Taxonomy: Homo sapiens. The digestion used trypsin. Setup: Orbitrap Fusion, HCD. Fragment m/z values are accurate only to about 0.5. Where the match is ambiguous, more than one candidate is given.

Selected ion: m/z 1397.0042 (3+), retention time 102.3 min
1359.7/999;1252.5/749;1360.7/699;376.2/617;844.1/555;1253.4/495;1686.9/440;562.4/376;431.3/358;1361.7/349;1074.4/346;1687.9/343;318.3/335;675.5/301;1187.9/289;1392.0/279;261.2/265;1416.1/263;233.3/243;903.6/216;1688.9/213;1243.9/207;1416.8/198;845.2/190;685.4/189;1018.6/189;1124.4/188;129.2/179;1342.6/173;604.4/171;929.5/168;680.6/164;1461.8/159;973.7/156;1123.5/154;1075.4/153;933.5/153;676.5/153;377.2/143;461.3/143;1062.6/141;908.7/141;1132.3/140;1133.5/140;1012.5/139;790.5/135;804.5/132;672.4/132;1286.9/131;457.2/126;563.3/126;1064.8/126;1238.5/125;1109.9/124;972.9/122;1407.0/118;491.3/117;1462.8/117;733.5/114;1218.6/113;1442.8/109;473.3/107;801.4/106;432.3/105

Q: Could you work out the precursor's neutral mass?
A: That works out to 4187.991 Da: (m/z − 1.00728) × 3.

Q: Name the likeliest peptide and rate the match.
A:
1. IFDIDEAEEGVKDLKIESDVQEPTEPEDDLDIMLGNK, probability 0.99

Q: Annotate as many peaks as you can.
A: 318.3 y3 +GNK; 431.3 y4 +L; 562.4 y5 +M; 675.5 y6 +I; 790.5 y7 +D; 903.6 y8 +L; 1018.6 y9 +D; 1359.7 y12 +PED; 680.6 y12(2+); 1686.9 y15 +PTE; 844.1 y15(2+); 376.2 b3 +IFD; 604.4 b5 +ID; 733.5 b6 +E; 804.5 b7 +A; 933.5 b8 +E; 1062.6 b9 +E; 1218.6 b11 +GV; 1461.8 b13 +KD; 1074.4 b19(2+); 1252.5 b22(2+) +VQE; 1416.1 b25(2+) +PTE; 129.2 y1-H2O; 233.3 a2; 461.3 a4; 261.2 y2 or b2; 908.7 b16(2+) or y16(2+); 1187.9 b21(2+) or y21(2+); 377.2 b3+i; 432.3 y4+i; 563.3 y5+i; 676.5 y6+i; 1360.7 y12+i; 1462.8 b13+i; 1687.9 y15+i

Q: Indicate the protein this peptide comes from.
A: Eukaryotic translation initiation factor 2 subunit 2 (EIF2S2, P20042), residues 88 to 124.